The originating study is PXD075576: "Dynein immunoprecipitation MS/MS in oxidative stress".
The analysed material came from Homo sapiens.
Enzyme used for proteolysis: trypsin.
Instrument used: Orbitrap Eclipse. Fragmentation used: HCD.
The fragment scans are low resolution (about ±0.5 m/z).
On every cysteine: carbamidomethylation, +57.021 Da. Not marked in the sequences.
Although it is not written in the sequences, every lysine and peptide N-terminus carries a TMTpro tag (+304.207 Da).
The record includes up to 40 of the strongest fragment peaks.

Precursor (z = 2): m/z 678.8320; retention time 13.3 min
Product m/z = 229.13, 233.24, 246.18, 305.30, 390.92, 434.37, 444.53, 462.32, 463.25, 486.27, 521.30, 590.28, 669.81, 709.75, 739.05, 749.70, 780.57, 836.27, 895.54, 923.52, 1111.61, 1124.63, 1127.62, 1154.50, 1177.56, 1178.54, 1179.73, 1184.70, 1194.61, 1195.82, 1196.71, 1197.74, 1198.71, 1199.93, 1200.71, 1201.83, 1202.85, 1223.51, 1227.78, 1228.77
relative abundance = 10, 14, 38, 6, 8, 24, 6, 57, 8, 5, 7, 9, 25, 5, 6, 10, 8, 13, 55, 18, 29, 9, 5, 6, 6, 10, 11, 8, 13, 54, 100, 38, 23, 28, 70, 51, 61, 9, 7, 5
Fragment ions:
246.18  y2+
462.32  y4+
836.27  y8+
923.52  y9+
434.37  b1+
521.30  b2+
780.57  b5+
895.54  b6+
1111.61  b8+
229.13  y2-NH3+
590.28  b3-H2O+
669.81  precursor-H2O++
463.25  y4+ isotope
Possible identities:
1. ESSTADSEAR 99%
Modifications: only the fixed ones; Elemental formula: C47[13C]7H90N14[15N]2O24; Error: +0.4 ppm; Share of listed intensity explained: 34%; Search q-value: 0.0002; From protein: Large subunit GTPase 1 homolog (LSG1, Q9H089); Residues: 338-347; Organism: Homo sapiens; Precursor neutral mass: 1355.649 Da; Order taken from the database: S3-A5, S7-E8, A9-R10